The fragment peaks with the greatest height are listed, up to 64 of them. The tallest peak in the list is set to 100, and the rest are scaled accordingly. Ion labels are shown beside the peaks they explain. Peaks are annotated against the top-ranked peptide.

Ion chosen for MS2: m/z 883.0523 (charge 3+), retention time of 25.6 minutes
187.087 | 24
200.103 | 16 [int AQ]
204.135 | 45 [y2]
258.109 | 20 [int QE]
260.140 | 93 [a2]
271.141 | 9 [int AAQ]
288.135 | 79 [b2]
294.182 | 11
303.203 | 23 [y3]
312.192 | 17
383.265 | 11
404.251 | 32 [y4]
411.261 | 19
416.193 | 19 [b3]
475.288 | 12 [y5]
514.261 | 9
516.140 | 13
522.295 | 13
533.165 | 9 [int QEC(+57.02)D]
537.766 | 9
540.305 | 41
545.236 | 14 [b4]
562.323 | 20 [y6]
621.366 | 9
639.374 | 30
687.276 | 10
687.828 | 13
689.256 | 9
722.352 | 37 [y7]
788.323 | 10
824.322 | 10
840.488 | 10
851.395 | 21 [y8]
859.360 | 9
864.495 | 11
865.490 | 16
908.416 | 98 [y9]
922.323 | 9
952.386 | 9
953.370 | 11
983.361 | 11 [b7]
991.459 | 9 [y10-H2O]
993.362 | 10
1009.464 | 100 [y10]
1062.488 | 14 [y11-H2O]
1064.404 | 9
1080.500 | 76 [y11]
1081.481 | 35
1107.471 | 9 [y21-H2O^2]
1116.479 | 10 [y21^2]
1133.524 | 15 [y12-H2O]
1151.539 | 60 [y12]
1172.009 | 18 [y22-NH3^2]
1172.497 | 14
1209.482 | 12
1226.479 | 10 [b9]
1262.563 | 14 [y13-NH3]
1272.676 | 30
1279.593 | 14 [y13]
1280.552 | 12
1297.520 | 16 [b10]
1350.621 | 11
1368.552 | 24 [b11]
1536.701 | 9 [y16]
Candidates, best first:
1. TWQEC(+57.02)DYKDAAQAATGEC(+57.02)SATVGK	very strong, 99%
Formula: C109H167N31O42S2 | Calculated monoisotopic mass: 2646.1326 Da | Precursor error: +0.9 ppm | Matched intensity: 67% | Backbone bonds with an ion: 19 of 23 | Observed mass: 2646.135 Da

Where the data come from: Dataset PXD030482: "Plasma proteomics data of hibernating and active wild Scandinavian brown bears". Biological source: Ursus arctos arctos. Sample details: material: blood plasma (EDTA); extract: 50K MWCO filter permeate. Protease for the digest: trypsin. MS/MS on Q Exactive HF, fragmentation by HCD.